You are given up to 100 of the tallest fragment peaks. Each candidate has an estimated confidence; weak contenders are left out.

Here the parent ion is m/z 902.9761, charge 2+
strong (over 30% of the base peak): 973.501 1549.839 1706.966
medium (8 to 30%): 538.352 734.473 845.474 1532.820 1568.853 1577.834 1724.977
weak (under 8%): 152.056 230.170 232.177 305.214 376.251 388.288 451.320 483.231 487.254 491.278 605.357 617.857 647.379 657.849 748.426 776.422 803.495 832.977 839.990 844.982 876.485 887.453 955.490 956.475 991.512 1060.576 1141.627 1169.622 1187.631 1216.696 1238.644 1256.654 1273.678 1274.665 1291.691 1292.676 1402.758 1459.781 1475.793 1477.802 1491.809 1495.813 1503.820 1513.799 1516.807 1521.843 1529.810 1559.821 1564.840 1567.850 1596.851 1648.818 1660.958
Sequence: [TMTpro]-ADREQS[Phospho]PVSK[TMTpro]
Conf.: secure, 99%
Alternatives: none
Monoisotopic mass: 1803.9377 Da
Error: -0.0 ppm
Cleavages seen: 7 of 9
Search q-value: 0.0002
Annotation:
- 451.320: y1
- 538.352: y2
- 734.473: y4
- 376.251: b1
- 491.278: b2
- 647.379: b3
- 776.422: b4
- 803.495: y5-H3PO4
- 1216.696: y8-H3PO4
- 887.453: b5-NH3
- 973.501: b6-H3PO4
- 487.254: b6-H3PO4++
- 1169.622: b8-H3PO4
- 1256.654: b9-H3PO4
- 748.426: a4
- 305.214: whole tag

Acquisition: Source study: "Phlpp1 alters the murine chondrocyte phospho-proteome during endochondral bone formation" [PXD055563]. The sample comes from Mus musculus. The sample: material: chondrocytes; extract: phosphopeptide enriched (Fe-NTA); fraction: 03. Proteins were proteolysed with trypsin. MS used: Orbitrap Fusion Lumos.